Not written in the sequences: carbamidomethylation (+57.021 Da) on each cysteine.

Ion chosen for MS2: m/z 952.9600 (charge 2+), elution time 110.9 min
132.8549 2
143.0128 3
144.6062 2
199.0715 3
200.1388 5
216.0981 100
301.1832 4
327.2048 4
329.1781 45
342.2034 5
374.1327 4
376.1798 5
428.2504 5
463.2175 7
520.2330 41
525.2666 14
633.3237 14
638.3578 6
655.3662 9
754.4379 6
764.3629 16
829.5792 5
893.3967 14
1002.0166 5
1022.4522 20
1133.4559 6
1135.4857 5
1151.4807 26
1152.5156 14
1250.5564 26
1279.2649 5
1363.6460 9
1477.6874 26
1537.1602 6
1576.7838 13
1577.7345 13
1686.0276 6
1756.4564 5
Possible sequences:
#1 TNIVNLVEEEMLGSNDK (90%)
Modified residues: none; Formula: C79H133N21O31S; Theoretical neutral mass: 1903.9197 Da; Error: -7.5 ppm; Matched intensity: 85%; Bonds covered: 13 of 16; Protein match: eIF-2-alpha kinase activator GCN1 (GCN1, P33892); Organism: Saccharomyces cerevisiae; Neutral mass: 1903.905 Da
Fragment assignments:
199.0715  b2-NH3
216.0981  b2
301.1832  a3
327.2048  NIV internal
329.1781  b3
342.2034  LVE internal
374.1327  GSND internal
376.1798  y3
428.2504  b4
463.2175  y4
520.2330  y5
525.2666  b5-NH3
633.3237  y6
638.3578  b6-NH3
655.3662  b6
754.4379  b7
764.3629  y7
893.3967  y8
1022.4522  y9
1133.4559  y10-H2O
1151.4807  y10
1250.5564  y11
1363.6460  y12
1477.6874  y13
1576.7838  y14

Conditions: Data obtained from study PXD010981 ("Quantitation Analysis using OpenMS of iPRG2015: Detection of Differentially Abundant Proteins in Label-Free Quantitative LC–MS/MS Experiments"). organism=Saccharomyces cerevisiae. Sample details: strain: S288c (ATCC 204508); material: tryptic digest of whole cells with spiked-in protein digests; spike-in mixture: sample 1. Protease used: trypsin. Instrument and fragmentation method: Q Exactive, HCD.